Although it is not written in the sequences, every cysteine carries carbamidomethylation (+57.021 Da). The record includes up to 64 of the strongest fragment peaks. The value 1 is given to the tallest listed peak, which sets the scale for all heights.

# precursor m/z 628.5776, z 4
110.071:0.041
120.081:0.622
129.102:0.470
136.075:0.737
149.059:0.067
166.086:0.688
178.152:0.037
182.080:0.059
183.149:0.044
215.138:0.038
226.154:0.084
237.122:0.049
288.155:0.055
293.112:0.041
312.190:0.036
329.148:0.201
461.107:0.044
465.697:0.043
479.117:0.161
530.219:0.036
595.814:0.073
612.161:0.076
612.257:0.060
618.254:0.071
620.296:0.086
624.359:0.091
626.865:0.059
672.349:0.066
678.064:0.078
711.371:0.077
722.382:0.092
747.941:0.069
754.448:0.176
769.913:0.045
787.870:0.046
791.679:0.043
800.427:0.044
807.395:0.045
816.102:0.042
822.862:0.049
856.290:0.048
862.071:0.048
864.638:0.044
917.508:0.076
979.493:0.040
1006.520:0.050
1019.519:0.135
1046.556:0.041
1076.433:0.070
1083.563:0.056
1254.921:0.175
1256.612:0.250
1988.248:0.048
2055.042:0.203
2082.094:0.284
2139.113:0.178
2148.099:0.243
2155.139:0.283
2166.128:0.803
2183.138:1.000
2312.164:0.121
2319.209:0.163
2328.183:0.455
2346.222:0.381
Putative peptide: KPLTLSNYQTNKAKHDELTYF (high)
PTMs: none
Molecular formula: C114H175N29O35
Precursor mass error: +0.3 ppm
Share of listed intensity explained: 59%
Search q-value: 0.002
Protein match: Cystatin-B (CSTB, P04080)
Residues: 78-98
Precursor neutral mass: 2510.281 Da
Fragment assignments: 110.071 H immonium; 120.081 F immonium; 136.075 Y immonium; 166.086 y1; 215.138 internal LT; 226.154 b2; 312.190 b6-NH3++; 329.148 y2; 754.448 b7; 917.508 b8; 1083.563 b19-NH3++; 2082.094 b18; 2155.139 a19; 2166.128 b19-NH3; 2183.138 b19; 2328.183 b20-H2O; 2346.222 b20

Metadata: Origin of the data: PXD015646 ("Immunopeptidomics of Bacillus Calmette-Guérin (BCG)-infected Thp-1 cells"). Sample details: organism: Homo sapiens infected with Mycobacterium bovis BCG; strain: THP-1; material: macrophage-like cells (PMA-differentiated); treatment: infection with BCG-GFP; extract: HLA class I-bound peptides (W6/32 immunoprecipitation); fraction: pooled odd HPLC fractions. Proteolytic digestion was not part of the sample preparation. Spectra from Orbitrap Fusion Lumos.